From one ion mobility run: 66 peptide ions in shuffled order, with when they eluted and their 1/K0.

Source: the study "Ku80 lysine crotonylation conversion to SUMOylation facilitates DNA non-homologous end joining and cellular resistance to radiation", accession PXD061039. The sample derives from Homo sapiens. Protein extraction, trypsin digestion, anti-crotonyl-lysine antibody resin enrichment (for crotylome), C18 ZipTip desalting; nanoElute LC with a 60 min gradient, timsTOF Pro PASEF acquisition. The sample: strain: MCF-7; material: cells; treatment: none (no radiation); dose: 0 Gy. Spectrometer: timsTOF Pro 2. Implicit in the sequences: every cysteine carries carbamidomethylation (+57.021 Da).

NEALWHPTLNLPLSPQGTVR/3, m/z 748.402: 63.1 min, 1/K0 0.910
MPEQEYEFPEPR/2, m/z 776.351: 33.6 min, 1/K0 1.029
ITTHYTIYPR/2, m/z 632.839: 16.6 min, 1/K0 0.966
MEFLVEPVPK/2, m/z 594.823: 47.7 min, 1/K0 0.905
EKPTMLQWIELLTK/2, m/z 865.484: 81.1 min, 1/K0 1.106
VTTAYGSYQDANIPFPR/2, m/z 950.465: 47.6 min, 1/K0 1.152
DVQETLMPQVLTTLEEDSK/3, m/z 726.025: 79.5 min, 1/K0 0.898
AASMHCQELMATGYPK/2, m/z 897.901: 20.3 min, 1/K0 1.188
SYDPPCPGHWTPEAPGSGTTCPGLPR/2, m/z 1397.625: 40.7 min, 1/K0 1.326
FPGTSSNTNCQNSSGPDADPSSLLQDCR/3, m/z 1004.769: 43.5 min, 1/K0 1.001
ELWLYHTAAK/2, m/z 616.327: 26.4 min, 1/K0 0.947
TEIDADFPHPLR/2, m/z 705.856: 34.7 min, 1/K0 1.025
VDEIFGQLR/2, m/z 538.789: 38.5 min, 1/K0 0.878
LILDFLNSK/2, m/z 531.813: 62.6 min, 1/K0 0.874
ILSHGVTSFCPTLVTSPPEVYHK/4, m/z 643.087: 46.4 min, 1/K0 0.941
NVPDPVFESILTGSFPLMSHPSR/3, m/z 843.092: 82.8 min, 1/K0 0.956
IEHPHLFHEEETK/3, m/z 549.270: 7.8 min, 1/K0 0.827
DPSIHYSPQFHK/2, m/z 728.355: 13.6 min, 1/K0 1.002
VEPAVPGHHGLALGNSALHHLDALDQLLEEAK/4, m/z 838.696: 63.7 min, 1/K0 1.066
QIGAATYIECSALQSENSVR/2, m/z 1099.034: 47.5 min, 1/K0 1.221
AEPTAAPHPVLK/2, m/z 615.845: 9.4 min, 1/K0 0.978
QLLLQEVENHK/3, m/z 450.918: 25.7 min, 1/K0 0.780
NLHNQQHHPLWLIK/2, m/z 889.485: 15.6 min, 1/K0 1.120
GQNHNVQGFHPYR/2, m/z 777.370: 6.2 min, 1/K0 1.021
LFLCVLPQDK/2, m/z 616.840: 53.0 min, 1/K0 0.934
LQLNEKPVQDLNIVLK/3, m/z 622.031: 52.6 min, 1/K0 0.847
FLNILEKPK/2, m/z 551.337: 29.5 min, 1/K0 0.931
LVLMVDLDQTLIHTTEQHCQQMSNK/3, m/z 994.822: 64.2 min, 1/K0 1.150
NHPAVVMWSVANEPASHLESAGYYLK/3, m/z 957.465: 56.5 min, 1/K0 1.053
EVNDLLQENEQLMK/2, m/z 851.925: 46.5 min, 1/K0 1.083
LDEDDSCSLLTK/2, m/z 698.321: 25.3 min, 1/K0 0.993
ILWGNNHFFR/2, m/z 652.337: 40.2 min, 1/K0 0.991
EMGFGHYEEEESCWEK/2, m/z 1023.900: 33.7 min, 1/K0 1.173
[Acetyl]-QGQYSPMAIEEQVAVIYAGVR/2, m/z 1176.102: 82.8 min, 1/K0 1.338
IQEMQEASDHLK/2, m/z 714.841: 11.0 min, 1/K0 1.014
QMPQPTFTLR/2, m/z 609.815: 37.1 min, 1/K0 0.934
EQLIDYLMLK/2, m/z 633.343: 71.0 min, 1/K0 0.932
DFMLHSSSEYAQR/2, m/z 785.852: 22.6 min, 1/K0 1.050
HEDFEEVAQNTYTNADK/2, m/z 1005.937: 27.1 min, 1/K0 1.158
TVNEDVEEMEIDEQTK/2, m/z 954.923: 32.0 min, 1/K0 1.124
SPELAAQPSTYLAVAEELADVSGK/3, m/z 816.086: 81.9 min, 1/K0 1.058
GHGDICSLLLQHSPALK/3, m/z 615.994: 42.6 min, 1/K0 0.917
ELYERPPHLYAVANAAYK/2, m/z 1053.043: 31.7 min, 1/K0 1.221
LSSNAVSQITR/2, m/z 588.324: 15.8 min, 1/K0 0.906
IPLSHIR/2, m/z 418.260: 20.9 min, 1/K0 0.833
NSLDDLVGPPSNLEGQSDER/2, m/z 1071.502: 47.1 min, 1/K0 1.191
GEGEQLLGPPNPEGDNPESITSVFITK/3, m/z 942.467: 74.8 min, 1/K0 0.999
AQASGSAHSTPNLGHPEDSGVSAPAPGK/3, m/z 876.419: 12.5 min, 1/K0 1.007
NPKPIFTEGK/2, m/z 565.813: 7.9 min, 1/K0 0.936
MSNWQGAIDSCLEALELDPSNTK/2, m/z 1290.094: 78.2 min, 1/K0 1.312
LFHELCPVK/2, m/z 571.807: 19.5 min, 1/K0 0.902
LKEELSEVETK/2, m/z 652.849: 11.3 min, 1/K0 0.973
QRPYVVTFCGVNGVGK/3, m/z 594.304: 32.5 min, 1/K0 0.824
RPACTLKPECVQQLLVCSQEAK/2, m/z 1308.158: 37.7 min, 1/K0 1.334
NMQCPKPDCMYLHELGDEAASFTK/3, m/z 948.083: 51.9 min, 1/K0 1.036
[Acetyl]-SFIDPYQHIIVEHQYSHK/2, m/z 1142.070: 47.3 min, 1/K0 1.256
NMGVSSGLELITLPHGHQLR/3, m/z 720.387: 48.3 min, 1/K0 0.989
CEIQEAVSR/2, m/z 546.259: 9.6 min, 1/K0 0.885
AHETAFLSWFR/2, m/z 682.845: 54.7 min, 1/K0 0.984
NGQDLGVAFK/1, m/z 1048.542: 22.7 min, 1/K0 1.191
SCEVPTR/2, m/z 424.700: 0.8 min, 1/K0 0.782
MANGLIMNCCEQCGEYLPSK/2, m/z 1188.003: 43.4 min, 1/K0 1.266
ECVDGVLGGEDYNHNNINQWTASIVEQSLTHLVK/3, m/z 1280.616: 80.8 min, 1/K0 1.187
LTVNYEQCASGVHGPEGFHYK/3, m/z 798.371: 30.0 min, 1/K0 0.985
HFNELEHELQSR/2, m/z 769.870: 16.9 min, 1/K0 1.047
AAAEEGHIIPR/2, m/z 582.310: 8.2 min, 1/K0 0.915